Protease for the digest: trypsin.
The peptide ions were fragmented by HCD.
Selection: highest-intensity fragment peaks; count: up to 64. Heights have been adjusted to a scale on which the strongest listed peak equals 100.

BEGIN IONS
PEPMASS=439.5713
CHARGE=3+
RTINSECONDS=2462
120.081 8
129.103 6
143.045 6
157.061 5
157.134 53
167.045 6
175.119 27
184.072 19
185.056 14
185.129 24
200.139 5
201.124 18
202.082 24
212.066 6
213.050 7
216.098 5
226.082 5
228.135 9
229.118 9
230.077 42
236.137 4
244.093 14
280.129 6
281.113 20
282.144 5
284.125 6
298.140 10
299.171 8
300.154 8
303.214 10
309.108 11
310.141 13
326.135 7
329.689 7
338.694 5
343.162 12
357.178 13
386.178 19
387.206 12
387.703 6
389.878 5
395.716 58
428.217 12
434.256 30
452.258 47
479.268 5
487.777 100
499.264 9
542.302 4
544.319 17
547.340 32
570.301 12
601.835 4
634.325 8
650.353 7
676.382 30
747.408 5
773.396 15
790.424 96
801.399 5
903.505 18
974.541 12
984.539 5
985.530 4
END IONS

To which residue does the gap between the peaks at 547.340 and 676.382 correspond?
gap=129.042; residue=glutamate (E); residue mass=129.043

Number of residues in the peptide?
Length: 11 residues.

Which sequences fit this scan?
{"NDIAINELMKR": "confident, 99%"}

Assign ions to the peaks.
487.777 (y8^2), 790.424 (y6), 395.716 (y6^2), 157.134 (internal IA-28), 452.258 (y7^2), 230.077 (b2), 547.340 (y4), 434.256 (y3), 676.382 (y5), 175.119 (y1), 202.082 (a2), 185.129 (internal IA), 903.505 (y7), 201.124 (internal DI-28), 544.319 (y9^2), 773.396 (y6-17), 244.093 (internal NE), 357.178 (internal INE), 387.206 (y6-17^2), 428.217 (internal AINE), 343.162 (b3), 974.541 (y8), 303.214 (y2), 229.118 (internal DI), 228.135 (internal IN), 299.171 (internal AIN), 300.154 (internal DIA), 329.689 (y5-18^2), 213.050 (b2-17), 326.135 (b3-17), 212.066 (b2-18), 226.082 (internal NE-18), 479.268 (y8-17^2), 216.098 (internal NE-28), 338.694 (y5^2), 200.139 (internal IN-28), 601.835 (y10^2)